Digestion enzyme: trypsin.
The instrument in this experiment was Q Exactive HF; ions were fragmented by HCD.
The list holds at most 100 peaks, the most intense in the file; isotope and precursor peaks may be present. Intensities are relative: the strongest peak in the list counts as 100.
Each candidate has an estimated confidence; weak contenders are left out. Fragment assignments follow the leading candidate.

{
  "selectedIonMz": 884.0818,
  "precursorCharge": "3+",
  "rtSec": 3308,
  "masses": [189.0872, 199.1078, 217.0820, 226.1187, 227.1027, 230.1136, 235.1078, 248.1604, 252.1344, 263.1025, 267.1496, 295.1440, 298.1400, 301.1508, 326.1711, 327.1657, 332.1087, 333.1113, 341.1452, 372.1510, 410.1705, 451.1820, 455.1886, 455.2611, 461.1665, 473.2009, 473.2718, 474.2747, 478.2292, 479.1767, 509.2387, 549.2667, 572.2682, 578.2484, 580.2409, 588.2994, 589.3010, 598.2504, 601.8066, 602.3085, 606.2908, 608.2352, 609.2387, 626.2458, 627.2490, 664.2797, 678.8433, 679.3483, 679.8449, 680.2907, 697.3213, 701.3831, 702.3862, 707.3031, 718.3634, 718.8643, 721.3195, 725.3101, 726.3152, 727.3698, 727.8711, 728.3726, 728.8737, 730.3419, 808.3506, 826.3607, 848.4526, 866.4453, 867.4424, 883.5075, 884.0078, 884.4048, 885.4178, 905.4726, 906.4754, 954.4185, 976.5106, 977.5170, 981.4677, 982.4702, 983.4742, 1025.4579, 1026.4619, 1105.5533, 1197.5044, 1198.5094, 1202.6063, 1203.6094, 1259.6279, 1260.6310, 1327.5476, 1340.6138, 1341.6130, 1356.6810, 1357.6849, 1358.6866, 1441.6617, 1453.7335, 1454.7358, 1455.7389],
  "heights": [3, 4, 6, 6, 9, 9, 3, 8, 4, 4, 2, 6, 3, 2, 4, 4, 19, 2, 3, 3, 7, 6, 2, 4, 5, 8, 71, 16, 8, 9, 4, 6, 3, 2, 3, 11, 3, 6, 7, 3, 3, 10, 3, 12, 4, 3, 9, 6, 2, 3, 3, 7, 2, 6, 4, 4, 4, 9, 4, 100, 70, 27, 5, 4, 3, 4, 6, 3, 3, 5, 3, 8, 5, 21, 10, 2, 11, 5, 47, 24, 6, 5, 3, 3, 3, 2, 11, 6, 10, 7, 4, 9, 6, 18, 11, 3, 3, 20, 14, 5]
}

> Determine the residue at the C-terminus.
The residue is lysine (K).

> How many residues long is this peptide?
It contains 25 residues.

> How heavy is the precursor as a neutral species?
2649.224 Da, from (m/z − 1.00728) × 3.

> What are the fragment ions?
y2 (248.1604), y4 (473.2718), y5 (588.2994), y6 (701.3831), y7 (848.4526), y8 (905.4726), y9 (976.5106), y10 (1105.5533), y11 (1202.6063), y11²⁺ (601.8066), y12 (1259.6279), y13 (1356.6810), y13²⁺ (678.8433), y14 (1453.7335), y14²⁺ (727.3698), b2 (217.0820), b3 (332.1087), b4 (479.1767), b5 (626.2458), b6 (725.3101), b7 (826.3607), b8 (954.4185), b9 (1025.4579), b11 (1197.5044), y4-H2O (455.2611), y14-H2O²⁺ (718.3634), b4-H2O (461.1665), b5-H2O (608.2352), b6-H2O (707.3031), b7-H2O (808.3506), a2 (189.0872), a4 (451.1820), a5 (598.2504), a6 (697.3213), PE-CO internal (199.1078), PQ internal (226.1187), PE internal (227.1027), TQ internal (230.1136), DF-CO internal (235.1078), PPG internal (252.1344), DF internal (263.1025), FF-CO internal (267.1496), FF internal (295.1440), PEA internal (298.1400), TQA internal (301.1508), IDP internal (326.1711), PQT internal (327.1657), DPQ internal (341.1452), QAGD internal (372.1510), DFF internal (410.1705), PPGPE internal (478.2292), DFFV internal (509.2387), PPGPEA internal (549.2667), b3 iso1 (333.1113), y4 iso1 (474.2747), y5 iso1 (589.3010), y11²⁺ iso1 (602.3085), b5-H2O iso1 (609.2387), b5 iso1 (627.2490), y13²⁺ iso1 (679.3483), y13²⁺ iso2 (679.8449), y6 iso1 (702.3862), y14-H2O²⁺ iso1 (718.8643), b6 iso1 (726.3152), y14²⁺ iso1 (727.8711), y14²⁺ iso2 (728.3726), y14²⁺ iso3 (728.8737), y8 iso1 (906.4754), y9 iso1 (977.5170), b9 iso1 (1026.4619), b11 iso1 (1198.5094), y11 iso1 (1203.6094), y12 iso1 (1260.6310), y13 iso1 (1357.6849), y13 iso2 (1358.6866), y14 iso1 (1454.7358), y14 iso2 (1455.7389)

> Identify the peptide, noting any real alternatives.
SEDFFVTQAGDPPGPEAGFIDPQTK (0.99)

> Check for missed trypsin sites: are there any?
Zero missed sites.

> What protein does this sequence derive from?
Putative thylakoid lumen peptidyl-prolyl cis-trans isomerase sll0408 (sll0408, Q55118), residues 236 to 260.